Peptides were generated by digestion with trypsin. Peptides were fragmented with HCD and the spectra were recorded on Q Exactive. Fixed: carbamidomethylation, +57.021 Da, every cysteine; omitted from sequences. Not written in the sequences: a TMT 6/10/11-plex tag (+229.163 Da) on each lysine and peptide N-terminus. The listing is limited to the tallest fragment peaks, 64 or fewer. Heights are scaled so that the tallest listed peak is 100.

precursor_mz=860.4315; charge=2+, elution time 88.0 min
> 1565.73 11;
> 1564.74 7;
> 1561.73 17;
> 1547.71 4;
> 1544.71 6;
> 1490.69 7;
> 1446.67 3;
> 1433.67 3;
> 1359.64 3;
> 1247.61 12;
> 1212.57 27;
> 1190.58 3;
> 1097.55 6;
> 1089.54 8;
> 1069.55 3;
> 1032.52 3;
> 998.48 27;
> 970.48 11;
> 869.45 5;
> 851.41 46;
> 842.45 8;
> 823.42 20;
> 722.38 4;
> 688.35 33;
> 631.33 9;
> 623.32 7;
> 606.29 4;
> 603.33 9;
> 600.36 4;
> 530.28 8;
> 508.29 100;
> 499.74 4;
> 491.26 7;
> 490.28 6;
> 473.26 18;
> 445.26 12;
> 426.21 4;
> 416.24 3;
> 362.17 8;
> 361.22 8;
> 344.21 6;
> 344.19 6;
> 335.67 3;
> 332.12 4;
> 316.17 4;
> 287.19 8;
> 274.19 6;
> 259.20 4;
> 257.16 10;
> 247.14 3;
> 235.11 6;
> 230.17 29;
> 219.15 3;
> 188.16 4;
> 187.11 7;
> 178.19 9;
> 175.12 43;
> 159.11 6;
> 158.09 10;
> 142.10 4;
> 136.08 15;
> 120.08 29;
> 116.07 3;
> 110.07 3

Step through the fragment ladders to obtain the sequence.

Given a precursor m/z of 860.4315 and a charge of 2+, the neutral mass equals 1718.848 Da.

y ions read from the C-terminal end; the starting point is water plus a proton (19.018):
y1 175.12: +156.10 = R
y2 274.19: +99.07 = V
y3 361.22: +87.03 = S
y4 508.29: +147.07 = F
y5 623.32: +115.03 = D
y6 722.38: +99.06 = V
y7 869.45: +147.07 = F
y8 1032.52: +163.07 = Y
y9 1089.54: +57.02 = G
y10 1190.58: +101.04 = T
y11 1247.61: +57.03 = G
y? 1433.67: +186.06 = possibly W, or A + D, or E + G (order not shown)
MH+ minus the last y ion: 286.19 = G with the terminal +229.16

b series from the N-terminal end, starting value H+ (1.007):
b1 287.19: +286.18 = G with the terminal +229.16
b2 344.21: +57.02 = G
b3 473.26: +129.05 = E
b4 530.28: +57.02 = G
b5 631.33: +101.05 = T
b6 688.35: +57.02 = G
b7 851.41: +163.06 = Y
b8 998.48: +147.07 = F
b9 1097.55: +99.07 = V
b10 1212.57: +115.02 = D
b11 1359.64: +147.07 = F
b12 1446.67: +87.03 = S
What is left from the last b ion to MH+ less water: 255.18 = possibly R + V (order not shown)

The match is GGEGTGYFVDFSVR (calculated mass 1718.847 Da).

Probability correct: 99%
Ions assigned: 120.08 = F immonium, 136.08 = Y immonium, 158.09 = y1-NH3, 159.11 = int(SV-CO), 175.12 = y1, 187.11 = int(SV), 219.15 = int(FV-CO), 230.17 = cleaved tag, 235.11 = int(FS), 247.14 = int(FV), 257.16 = y2-NH3, 259.20 = a1, 274.19 = y2, 287.19 = b1, 344.19 = y3-NH3, 344.21 = b2, 361.22 = y3, 362.17 = int(FVD), 445.26 = a3, 473.26 = b3, 490.28 = y4-H2O, 491.26 = y4-NH3, 508.29 = y4, 530.28 = b4, 603.33 = a5, 606.29 = y5-NH3, 623.32 = y5, 631.33 = b5, 688.35 = b6, 722.38 = y6, 823.42 = a7, 851.41 = b7, 869.45 = y7, 970.48 = a8, 998.48 = b8, 1032.52 = y8, 1069.55 = a9, 1089.54 = y9, 1097.55 = b9, 1190.58 = y10, 1212.57 = b10, 1247.61 = y11, 1359.64 = b11, 1433.67 = y13, 1446.67 = b12